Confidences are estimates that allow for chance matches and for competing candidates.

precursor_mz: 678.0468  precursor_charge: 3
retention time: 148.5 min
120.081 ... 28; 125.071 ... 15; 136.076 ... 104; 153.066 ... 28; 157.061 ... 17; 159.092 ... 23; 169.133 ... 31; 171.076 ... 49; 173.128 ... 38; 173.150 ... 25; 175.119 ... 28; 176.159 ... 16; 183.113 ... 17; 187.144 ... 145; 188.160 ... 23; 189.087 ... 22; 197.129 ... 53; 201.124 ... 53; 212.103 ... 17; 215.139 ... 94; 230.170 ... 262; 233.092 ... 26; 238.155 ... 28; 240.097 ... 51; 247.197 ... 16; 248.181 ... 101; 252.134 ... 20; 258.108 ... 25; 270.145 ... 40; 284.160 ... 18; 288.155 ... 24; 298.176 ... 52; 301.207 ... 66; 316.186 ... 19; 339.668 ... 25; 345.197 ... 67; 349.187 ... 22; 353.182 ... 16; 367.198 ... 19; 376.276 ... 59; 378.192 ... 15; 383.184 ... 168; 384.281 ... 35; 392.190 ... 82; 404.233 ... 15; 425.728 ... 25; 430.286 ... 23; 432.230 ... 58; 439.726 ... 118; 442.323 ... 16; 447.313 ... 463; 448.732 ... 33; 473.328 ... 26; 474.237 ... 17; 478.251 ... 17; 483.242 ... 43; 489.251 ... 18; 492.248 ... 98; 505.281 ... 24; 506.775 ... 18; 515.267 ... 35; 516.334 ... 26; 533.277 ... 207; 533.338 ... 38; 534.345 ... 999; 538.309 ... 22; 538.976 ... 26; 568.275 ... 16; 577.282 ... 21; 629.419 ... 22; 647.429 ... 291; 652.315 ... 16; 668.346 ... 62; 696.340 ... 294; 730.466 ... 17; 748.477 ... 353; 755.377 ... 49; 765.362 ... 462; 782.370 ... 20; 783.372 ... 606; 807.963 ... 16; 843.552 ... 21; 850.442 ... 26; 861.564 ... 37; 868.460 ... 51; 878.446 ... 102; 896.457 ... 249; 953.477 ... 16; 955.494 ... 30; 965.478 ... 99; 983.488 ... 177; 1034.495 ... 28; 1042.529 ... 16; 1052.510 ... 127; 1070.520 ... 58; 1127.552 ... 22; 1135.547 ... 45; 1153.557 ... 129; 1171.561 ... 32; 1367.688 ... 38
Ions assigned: 447.313 y2 +K(tmt)A; 534.345 y3 +S; 647.429 y4 +L; 748.477 y5 +T; 861.564 y6 +L; 345.197 b1 +(tmt)-D; 432.230 b2 +S; 533.277 b3 +T; 696.340 b4 +Y; 783.372 b5 +S; 896.457 b6 +L; 983.488 b7 +S; 1070.520 b8 +S; 1171.561 b9 +T; 430.286 y2-NH3; 516.334 y3-H2O; 629.419 y4-H2O; 730.466 y5-H2O; 843.552 y6-H2O; 515.267 b3-H2O; 765.362 b5-H2O; 878.446 b6-H2O; 965.478 b7-H2O; 1052.510 b8-H2O; 1153.557 b9-H2O; 1367.688 b11-H2O; 404.233 a2; 505.281 a3; 668.346 a4; 755.377 a5; 868.460 a6; 955.494 a7; 1042.529 a8; 171.076 int(ST-H2O); 173.128 int(SL-CO); 183.113 int(SL-H2O); 187.144 int(TL-CO); 189.087 int(ST); 197.129 int(TL-H2O); 201.124 int(SL); 215.139 int(TL); 270.145 int(SLS-H2O); 288.155 int(SLS); 298.176 int(TLT-H2O); 316.186 int(TLT); 136.076 imm Y; 230.170 intact tag
ID: (tmt)-DSTYSLSSTLTLSK(tmt)A (0.99)
PTMs: a TMT 6/10/11-plex tag on the N-terminus and a TMT 6/10/11-plex tag on K14 | Matched intensity: 78% | Backbone bonds with an ion: 13 of 14 | Measured neutral mass: 2031.119 Da | Peptide ends: one end was not made by the enzyme

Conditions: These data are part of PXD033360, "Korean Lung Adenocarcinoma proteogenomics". Species of origin: Homo sapiens. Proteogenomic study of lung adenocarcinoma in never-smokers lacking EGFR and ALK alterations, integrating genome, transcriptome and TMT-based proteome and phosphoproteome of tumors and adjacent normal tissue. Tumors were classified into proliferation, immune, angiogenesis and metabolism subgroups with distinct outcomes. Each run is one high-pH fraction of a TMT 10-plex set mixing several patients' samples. Conditions of this sample: material: lung tissue; clinical group: never-smoker lung adenocarcinoma without EGFR or ALK alteration; extract: tryptic peptides, high-pH reversed-phase fraction, global proteome; fraction: 5. Enzyme: trypsin. The fragmentation method was HCD, and the measurements were made on Q Exactive.